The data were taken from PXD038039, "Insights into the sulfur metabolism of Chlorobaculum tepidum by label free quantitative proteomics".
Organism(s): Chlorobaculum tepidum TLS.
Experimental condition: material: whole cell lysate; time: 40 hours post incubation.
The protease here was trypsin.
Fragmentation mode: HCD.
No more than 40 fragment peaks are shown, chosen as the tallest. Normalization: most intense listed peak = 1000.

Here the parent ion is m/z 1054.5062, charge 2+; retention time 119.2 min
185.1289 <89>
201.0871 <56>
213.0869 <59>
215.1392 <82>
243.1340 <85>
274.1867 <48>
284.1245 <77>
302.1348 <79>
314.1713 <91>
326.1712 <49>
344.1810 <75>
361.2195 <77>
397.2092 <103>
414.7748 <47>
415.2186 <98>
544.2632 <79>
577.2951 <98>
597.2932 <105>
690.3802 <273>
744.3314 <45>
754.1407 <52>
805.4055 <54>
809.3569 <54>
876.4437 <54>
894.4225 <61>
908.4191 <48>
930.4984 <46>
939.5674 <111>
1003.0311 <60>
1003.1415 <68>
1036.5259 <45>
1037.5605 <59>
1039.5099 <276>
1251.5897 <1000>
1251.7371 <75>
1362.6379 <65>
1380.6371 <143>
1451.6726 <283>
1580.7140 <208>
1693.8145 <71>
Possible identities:
1. LAETLEAEPDYADLSESVR | 99%
Mods: none | Molecular formula: C90H142N22O36 | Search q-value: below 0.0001 | Taxon: Chlorobaculum tepidum | Stretches of unproven order: L1-A2, P9-D10, S15-E16, V18-R19
Fragment matches:
185.1289 <89> = b2
201.0871 <56> = AE internal
213.0869 <59> = PD internal
215.1392 <82> = TL internal
243.1340 <85> = LE internal
274.1867 <48> = y2
284.1245 <77> = AET-H2O internal
302.1348 <79> = AET internal
314.1713 <91> = b3
326.1712 <49> = ETL-H2O internal
344.1810 <75> = ETL internal
361.2195 <77> = y3
397.2092 <103> = b4-H2O
414.7748 <47> = unknown
415.2186 <98> = b4
544.2632 <79> = unknown
577.2951 <98> = y5
597.2932 <105> = unknown
690.3802 <273> = y6
744.3314 <45> = unknown
754.1407 <52> = unknown
805.4055 <54> = y7
809.3569 <54> = unknown
876.4437 <54> = y8
894.4225 <61> = unknown
908.4191 <48> = unknown
930.4984 <46> = unknown
939.5674 <111> = unknown
1003.0311 <60> = unknown
1003.1415 <68> = unknown
1036.5259 <45> = unknown
1037.5605 <59> = unknown
1039.5099 <276> = y9
1251.5897 <1000> = y11
1251.7371 <75> = unknown
1362.6379 <65> = unknown
1380.6371 <143> = y12
1451.6726 <283> = y13
1580.7140 <208> = y14
1693.8145 <71> = y15